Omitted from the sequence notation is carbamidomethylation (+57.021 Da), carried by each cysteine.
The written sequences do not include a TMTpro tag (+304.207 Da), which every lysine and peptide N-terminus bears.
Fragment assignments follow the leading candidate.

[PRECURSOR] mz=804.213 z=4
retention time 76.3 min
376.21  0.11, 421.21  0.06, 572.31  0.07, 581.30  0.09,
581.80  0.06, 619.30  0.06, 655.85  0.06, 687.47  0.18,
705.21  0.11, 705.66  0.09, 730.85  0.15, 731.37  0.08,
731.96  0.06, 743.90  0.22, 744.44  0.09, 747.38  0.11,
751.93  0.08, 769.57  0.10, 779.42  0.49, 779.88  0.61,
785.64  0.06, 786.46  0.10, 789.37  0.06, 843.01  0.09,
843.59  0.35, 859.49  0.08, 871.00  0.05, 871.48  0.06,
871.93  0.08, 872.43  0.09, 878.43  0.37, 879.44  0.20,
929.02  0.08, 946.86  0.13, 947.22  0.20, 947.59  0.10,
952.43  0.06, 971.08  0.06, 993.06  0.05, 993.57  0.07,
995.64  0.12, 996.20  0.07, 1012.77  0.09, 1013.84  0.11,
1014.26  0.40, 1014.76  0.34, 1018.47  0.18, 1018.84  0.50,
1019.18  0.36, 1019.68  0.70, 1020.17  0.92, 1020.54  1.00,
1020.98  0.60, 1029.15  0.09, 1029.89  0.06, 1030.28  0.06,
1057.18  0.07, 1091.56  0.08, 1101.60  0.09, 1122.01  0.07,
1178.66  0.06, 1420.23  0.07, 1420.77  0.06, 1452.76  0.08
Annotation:
| m/z | ion |
|---|---|
| 878.43 | y8 |
| 655.85 | y9^2 +K |
| 872.43 | y10^2 +K |
| 581.80 | y10^3 |
| 993.06 | y12^2 +EL |
| 1057.18 | y13^2 +Q |
| 705.21 | y13^3 |
| 1122.01 | y14^2 +E |
| 843.59 | y17^3 +TAL |
| 947.22 | y20^3 +PVD |
| 376.21 | b1 +A |
| 572.31 | b3 +PV |
| 687.47 | b4 +D |
| 859.49 | b6 +TA |
| 1101.60 | b8 +LE |
| 952.43 | b12^2 |
| 779.42 | b13^3 +K |
| 1014.26 | b20^3 |
| 879.44 | y8 13C |
Peptide call: APVDTALEQELKKPGTGIYDR
Match confidence: very strong
Modified residues: only the fixed ones
Source protein: Outer membrane stress sensor protease DegS (KY5_2774, A0A291Q840)
Protein positions: 653-673
Measured neutral mass: 3212.823 Da
Stretches of unproven order: P2-V3, T5-A6, E10-L11, P14-D20

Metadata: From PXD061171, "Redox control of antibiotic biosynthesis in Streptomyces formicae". The sample comes from Streptomyces formicae. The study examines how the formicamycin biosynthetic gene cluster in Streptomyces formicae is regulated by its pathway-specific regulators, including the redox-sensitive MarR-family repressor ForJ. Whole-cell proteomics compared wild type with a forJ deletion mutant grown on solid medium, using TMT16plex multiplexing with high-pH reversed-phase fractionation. Conditions of this sample: material: whole-cell biomass; medium: SFM agar; time: 5 days growth. Protease for the digest: trypsin. Precursors were fragmented using CID; instrument: Orbitrap Eclipse. Fragments were measured at unit resolution, so match them within 0.5 m/z.